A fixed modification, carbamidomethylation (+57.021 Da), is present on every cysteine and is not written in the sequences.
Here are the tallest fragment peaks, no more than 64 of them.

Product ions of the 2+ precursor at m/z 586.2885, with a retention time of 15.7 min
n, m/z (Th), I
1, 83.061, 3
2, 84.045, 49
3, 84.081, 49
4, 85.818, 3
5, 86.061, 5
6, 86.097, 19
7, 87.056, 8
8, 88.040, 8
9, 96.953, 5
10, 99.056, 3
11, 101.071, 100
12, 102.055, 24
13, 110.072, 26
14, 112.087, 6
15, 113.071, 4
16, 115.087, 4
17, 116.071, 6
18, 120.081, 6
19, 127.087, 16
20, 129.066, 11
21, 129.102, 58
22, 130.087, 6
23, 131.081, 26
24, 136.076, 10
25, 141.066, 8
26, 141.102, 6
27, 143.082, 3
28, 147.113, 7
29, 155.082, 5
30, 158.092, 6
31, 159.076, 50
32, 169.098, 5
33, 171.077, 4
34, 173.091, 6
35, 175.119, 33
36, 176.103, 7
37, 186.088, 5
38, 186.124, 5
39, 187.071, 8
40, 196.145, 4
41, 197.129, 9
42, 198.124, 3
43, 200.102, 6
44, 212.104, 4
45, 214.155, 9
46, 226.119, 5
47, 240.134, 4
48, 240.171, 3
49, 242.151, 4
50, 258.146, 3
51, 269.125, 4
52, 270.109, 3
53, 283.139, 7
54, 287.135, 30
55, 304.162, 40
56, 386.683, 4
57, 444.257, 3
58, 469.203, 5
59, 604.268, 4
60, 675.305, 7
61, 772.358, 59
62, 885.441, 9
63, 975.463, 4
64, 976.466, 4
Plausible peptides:
- SAQLPANADER - 99%
Mods: none
Calculated mass: 1170.5629 Da
Error: -0.4 ppm
Bonds covered: 7 of 10
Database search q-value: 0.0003
Measured neutral mass: 1170.562 Da
Residues the ladder does not order: S1-A2, N7-D9
Labelled peaks:
84.05 E-H2O immonium
86.10 L/I immonium
87.06 N immonium
88.04 D immonium
101.07 Q immonium
102.06 E immonium
112.09 R-NH3 immonium
131.08 a_2
141.07 b_2-H2O
158.09 y_1-NH3
159.08 b_2
175.12 y_1
269.13 b_3-H2O
270.11 b_3-NH3
283.14 int. PAN
287.14 b_3
304.16 y_2
386.68 y_7++
469.20 int. PANAD
604.27 y_5
675.31 y_6
772.36 y_7
885.44 y_8

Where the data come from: Digestion was done with trypsin. Dissociation method: HCD.